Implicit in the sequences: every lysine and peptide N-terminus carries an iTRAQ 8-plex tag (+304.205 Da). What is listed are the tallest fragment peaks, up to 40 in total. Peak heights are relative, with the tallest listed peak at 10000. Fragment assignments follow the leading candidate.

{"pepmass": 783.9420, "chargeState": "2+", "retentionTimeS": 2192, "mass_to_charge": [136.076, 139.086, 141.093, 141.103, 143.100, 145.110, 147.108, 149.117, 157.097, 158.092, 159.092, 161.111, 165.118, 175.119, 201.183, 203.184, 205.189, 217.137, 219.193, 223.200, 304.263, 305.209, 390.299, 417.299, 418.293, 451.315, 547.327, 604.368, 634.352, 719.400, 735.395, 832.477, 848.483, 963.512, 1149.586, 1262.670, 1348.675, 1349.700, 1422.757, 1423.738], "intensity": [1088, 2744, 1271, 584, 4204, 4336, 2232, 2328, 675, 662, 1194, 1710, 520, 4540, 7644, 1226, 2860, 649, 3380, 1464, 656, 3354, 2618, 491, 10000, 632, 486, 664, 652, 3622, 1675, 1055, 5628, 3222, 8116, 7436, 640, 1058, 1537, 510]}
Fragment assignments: b1 at 418.293; y10 at 1149.586; y8 at 848.483; y1 at 175.119; b3 at 719.400; y9 at 963.512; a1 at 390.299; y7 at 735.395; W immonium at 159.092; b4 at 832.477; b2 at 604.368; y1-NH3 at 158.092; y6 at 634.352; y5 at 547.327
Interpretation: LWDLTSGLTTR - 0.99
Molecular formula: C63[13C]7H115N18[15N]O21
Matched intensity: 44%
Cleavages seen: 7 of 10
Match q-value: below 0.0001
Order taken from the database: G7-T10

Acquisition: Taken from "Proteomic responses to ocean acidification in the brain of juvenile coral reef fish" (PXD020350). Taxonomy: Acanthochromis polyacanthus. Sample details: material: whole brain; time: juvenile, 5 weeks old; extract: protein, tryptic peptides, SCX fractionated; mixed channels: control and elevated CO2 (short-term, long-term, inter-generational) for sensitive and tolerant parental phenotypes. Protease for the digest: trypsin. Recorded on Q Exactive HF.